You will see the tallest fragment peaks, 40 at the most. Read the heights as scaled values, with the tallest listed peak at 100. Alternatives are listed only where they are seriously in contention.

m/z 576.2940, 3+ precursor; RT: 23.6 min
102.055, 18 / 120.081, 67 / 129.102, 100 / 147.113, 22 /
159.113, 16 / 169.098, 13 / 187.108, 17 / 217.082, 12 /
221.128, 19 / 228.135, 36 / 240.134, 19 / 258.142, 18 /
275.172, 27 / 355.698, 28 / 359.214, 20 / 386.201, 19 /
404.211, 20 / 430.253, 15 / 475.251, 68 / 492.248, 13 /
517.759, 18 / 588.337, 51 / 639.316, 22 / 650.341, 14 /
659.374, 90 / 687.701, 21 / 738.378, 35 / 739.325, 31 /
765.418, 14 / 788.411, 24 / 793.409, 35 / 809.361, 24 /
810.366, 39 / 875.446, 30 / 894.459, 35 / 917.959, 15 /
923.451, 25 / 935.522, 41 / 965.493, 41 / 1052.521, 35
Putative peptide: FTKDFVNSEALAEQK
Conf.: 0.99
Competing matches: none found
Molecular formula: C77H119N19O26 | Calculated monoisotopic mass: 1725.8574 Da | Error: +1.6 ppm | Share of listed intensity explained: 56% | From protein: Aminomethyltransferase (gcvT, F0RH85) | Precursor neutral mass: 1725.860 Da
Peak identities: 102.055 = E immonium | 120.081 = F immonium | 129.102 = y1-H2O | 147.113 = y1 | 217.082 = int(SE) | 221.128 = a2 | 258.142 = y2-NH3 | 275.172 = y2 | 359.214 = b3-H2O | 386.201 = y3-H2O | 404.211 = y3 | 475.251 = y4 | 492.248 = b4 | 588.337 = y5 | 639.316 = b5 | 659.374 = y6 | 738.378 = b6 | 788.411 = y7 | 875.446 = y8

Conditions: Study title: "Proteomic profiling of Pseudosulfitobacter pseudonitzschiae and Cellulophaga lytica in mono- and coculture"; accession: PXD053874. The study covers Cellulophaga lytica and Pseudosulfitobacter pseudonitzschiae. Experimental condition: material: cells from agar colonies; medium: RMAR agar (1.2% agar). Enzyme: trypsin. Setup: Orbitrap Exploris 480, HCD.